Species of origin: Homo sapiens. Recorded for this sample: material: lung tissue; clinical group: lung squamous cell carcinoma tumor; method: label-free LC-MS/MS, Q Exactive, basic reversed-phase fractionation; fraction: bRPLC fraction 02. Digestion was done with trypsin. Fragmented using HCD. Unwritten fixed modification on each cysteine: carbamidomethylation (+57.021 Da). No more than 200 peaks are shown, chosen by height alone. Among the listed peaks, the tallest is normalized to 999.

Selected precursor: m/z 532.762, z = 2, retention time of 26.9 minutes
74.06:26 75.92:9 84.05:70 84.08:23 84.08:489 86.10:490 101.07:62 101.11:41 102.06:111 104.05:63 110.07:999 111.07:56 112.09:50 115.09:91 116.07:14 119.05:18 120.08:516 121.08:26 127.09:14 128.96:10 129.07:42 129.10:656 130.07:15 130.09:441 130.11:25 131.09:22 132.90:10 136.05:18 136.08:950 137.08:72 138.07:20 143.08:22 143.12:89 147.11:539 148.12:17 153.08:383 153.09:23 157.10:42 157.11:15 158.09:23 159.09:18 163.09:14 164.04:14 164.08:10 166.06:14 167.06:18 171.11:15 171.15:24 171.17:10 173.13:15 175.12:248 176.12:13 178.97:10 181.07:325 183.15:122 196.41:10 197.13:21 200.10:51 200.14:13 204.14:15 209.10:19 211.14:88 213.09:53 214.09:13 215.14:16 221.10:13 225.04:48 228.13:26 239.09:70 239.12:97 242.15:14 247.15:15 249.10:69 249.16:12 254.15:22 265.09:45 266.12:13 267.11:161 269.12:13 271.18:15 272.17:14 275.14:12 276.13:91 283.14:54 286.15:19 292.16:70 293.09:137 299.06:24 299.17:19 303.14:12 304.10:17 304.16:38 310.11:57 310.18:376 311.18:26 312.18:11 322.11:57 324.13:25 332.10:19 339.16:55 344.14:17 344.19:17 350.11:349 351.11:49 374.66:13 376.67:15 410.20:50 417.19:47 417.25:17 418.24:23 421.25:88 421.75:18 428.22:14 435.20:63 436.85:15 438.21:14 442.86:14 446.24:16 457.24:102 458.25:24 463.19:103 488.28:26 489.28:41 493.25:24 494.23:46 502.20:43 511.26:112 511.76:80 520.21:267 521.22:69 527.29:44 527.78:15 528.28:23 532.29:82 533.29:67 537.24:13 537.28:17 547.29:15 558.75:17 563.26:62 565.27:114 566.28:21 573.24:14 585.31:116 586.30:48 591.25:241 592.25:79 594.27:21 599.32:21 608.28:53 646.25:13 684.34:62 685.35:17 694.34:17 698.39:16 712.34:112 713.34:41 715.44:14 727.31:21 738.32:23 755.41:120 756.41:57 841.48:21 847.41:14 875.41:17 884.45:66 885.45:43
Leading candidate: [+43.0058]-HEGLGAFYK [very strong]
Modifications: carbamylation on the N-terminus
Chemical formula: C49H69N13O14
Bond coverage: 8 of 8
Protein: Mitochondrial adenyl nucleotide antiporter SLC25A24 (SLC25A24, Q6NUK1)
Organism: Homo sapiens
Observed mass: 1063.509 Da
Stretches of unproven order: none
Interpreted peaks:
imm(E-H2O) 84.05
imm(K-NH3) 84.08
imm(L/I) 86.10
internal-GA-CO 101.07
imm(K) 101.11
imm(E) 102.06
imm(H) 110.07
imm(H) isotope 111.07
imm(F) 120.08
imm(F) isotope 121.08
internal-GA 129.07
y(1)-H2O+ 129.10
y(1)-NH3+ 130.09
y(1)-H2O+ isotope 130.11
y(1)-NH3+ isotope 131.09
imm(Y) 136.08
imm(Y) isotope 137.08
internal-GL-CO 143.12
y(1)+ 147.11
y(1)+ isotope 148.12
a(1)+ 153.08
internal-GL 171.11
b(1)+ 181.07
internal-GLG 228.13
internal-LGA 242.15
b(5)++ 269.12
internal-GAF 276.13
y(2)-H2O+ 292.16
internal-GLGA 299.17
b(2)+ 310.11
y(2)+ 310.18
y(2)+ isotope 311.18
y(2)+ 2nd isotope 312.18
y(3)+ 457.24
y(3)+ isotope 458.25
y(4)-NH3+ 511.26
y(4)+ 528.28
b(5)+ 537.24
y(5)+ 585.31
b(6)+ 608.28
y(6)+ 698.39
y(7)+ 755.41
y(7)+ isotope 756.41
y(8)+ 884.45
y(8)+ isotope 885.45